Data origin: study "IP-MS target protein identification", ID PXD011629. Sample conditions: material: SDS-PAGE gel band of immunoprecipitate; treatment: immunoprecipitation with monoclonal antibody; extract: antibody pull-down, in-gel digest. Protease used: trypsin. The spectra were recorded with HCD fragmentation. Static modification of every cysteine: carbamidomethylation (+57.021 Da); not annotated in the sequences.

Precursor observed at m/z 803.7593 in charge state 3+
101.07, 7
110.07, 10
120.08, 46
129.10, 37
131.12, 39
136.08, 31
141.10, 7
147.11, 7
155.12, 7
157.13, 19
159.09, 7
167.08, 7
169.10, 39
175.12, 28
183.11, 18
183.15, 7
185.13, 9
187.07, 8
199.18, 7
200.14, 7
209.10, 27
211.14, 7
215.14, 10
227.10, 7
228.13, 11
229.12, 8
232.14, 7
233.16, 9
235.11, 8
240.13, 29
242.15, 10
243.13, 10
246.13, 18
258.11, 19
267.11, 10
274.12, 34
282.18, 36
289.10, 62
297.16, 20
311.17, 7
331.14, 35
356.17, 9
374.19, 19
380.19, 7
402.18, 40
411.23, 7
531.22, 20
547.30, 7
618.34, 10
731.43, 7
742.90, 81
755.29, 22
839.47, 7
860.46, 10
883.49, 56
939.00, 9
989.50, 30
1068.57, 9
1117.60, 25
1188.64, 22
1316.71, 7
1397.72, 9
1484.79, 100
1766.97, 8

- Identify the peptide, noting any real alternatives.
  1. LCGALEPALPAQAKEELAAAMVR (0.99)

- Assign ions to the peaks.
  101.07 [imm. Q], 141.10 [internal PA-CO], 157.13 [internal AL-CO], 169.10 [internal PA], 175.12 [y_1], 183.15 [internal LP-CO], 185.13 [internal AL], 200.14 [internal AK], 211.14 [internal LP], 215.14 [internal LE-CO], 227.10 [internal EP], 242.15 [internal GAL], 243.13 [internal LE], 246.13 [a_2], 274.12 [b_2], 282.18 [internal PAL], 289.10 [internal CGA], 297.16 [internal PAQ], 331.14 [b_3], 374.19 [a_4], 402.18 [b_4], 411.23 [internal ALEP], 547.30 [y_5], 618.34 [y_6], 731.43 [y_7], 742.90 [y_14++], 860.46 [y_8], 883.49 [y_17++], 939.00 [y_18-H2O++], 989.50 [y_9], 1068.57 [y_21++], 1117.60 [y_10], 1188.64 [y_11], 1316.71 [y_12], 1484.79 [y_14]

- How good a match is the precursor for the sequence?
  Calculated m/z 803.7591 implies an error of +0.2 ppm.

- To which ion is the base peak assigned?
  The annotation at m/z 1484.79 is y_14, which stands for the last 14 residues (PAQAKEELAAAMVR), charge 1+.